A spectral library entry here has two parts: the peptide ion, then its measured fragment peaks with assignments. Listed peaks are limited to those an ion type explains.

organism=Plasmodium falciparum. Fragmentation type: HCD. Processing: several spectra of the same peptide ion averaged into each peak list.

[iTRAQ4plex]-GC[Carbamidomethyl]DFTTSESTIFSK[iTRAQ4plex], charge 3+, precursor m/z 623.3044
145.108 [29%] intact tag
171.077 [14%] internal TS-H2O
187.145 [9%] internal TI-CO
189.087 [9%] internal TS
197.129 [4%] internal TI-H2O
199.072 [12%] internal SE-H2O
215.139 [4%] internal TI
217.082 [12%] internal SE
291.216 [100%] y(1)
360.237 [4%] y(2)-H2O
362.163 [6%] b(2)
378.248 [74%] y(2)
477.190 [62%] b(3)
507.307 [5%] y(3)-H2O
525.317 [82%] y(3)
638.402 [14%] y(4)
707.297 [15%] b(5)-H2O
725.307 [12%] b(5)
739.450 [5%] y(5)
808.345 [9%] b(6)-H2O
826.355 [6%] b(6)
826.482 [5%] y(6)
895.377 [7%] b(7)-H2O
Assignment confidence: 0.99

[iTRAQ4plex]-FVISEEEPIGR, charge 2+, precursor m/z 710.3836
145.109 [60%] intact tag
175.119 [15%] y(1)
183.149 [7%] internal PI-CO
211.144 [4%] internal PI
232.141 [11%] y(2)
264.182 [8%] a(1)
292.176 [35%] b(1)
345.223 [4%] y(3)
363.250 [7%] a(2)
391.244 [46%] b(2)
425.250 [15%] y(4)-NH3
442.277 [57%] y(4)
476.334 [4%] a(3)
504.329 [18%] b(3)
553.310 [4%] y(5)-H2O
571.318 [23%] y(5)
591.362 [4%] b(4)
700.362 [22%] y(6)
701.876 [4%] precursor-NH3++
702.395 [6%] b(5)-H2O
720.408 [6%] b(5)
849.447 [9%] b(6)
898.427 [5%] y(8)-H2O
916.436 [100%] y(8)
978.492 [14%] b(7)
1029.520 [88%] y(9)
1128.589 [65%] y(10)
Assignment confidence: 0.99

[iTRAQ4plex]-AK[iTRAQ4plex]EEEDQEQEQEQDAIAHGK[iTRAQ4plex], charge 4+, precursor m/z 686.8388
110.071 [9%] imm H
145.108 [9%] intact tag
243.150 [10%] y(3)++
291.215 [30%] y(1)
348.236 [67%] y(2)
373.717 [9%] b(4)++
438.241 [16%] b(5)++
485.295 [62%] y(3)
495.752 [100%] b(6)++
556.333 [62%] y(4)
559.782 [48%] b(7)++
612.313 [16%] y(10)-NH3++
624.302 [52%] b(8)++
669.416 [21%] y(5)
676.338 [6%] y(11)-H2O++
676.842 [10%] y(11)-H2O++ isotope
682.335 [11%] precursor-H2O++++
682.583 [27%] precursor-NH3++++
682.832 [12%] precursor-NH3++++ isotope
740.455 [7%] y(6)
752.852 [15%] b(10)++
816.881 [13%] b(11)++
990.498 [8%] b(6)
Assignment confidence: 0.99

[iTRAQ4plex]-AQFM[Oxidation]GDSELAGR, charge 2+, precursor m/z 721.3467
145.109 [35%] intact tag
158.092 [10%] y(1)-NH3
175.119 [22%] y(1)
185.129 [2%] internal LA
188.151 [21%] a(1)
215.114 [8%] y(2)-NH3
216.146 [24%] b(1)
232.141 [10%] y(2)
303.178 [8%] y(3)
316.210 [9%] a(2)
344.206 [30%] b(2)
399.236 [3%] y(4)-NH3
416.262 [23%] y(4)
463.279 [27%] a(3)
491.274 [18%] b(3)
545.306 [6%] y(5)
574.311 [11%] b(4)-CH4SO
632.338 [69%] y(6)
638.309 [7%] b(4)
689.349 [100%] precursor-CH4SO++
746.361 [10%] b(6)-CH4SO
804.386 [29%] y(8)
810.360 [6%] b(6)
887.424 [28%] y(9)-CH4SO
951.420 [4%] y(9)
962.436 [6%] b(8)-CH4SO
1026.434 [3%] b(8)
1034.492 [22%] y(10)-CH4SO
1098.490 [4%] y(10)
1162.551 [13%] y(11)-CH4SO
Assignment confidence: 0.99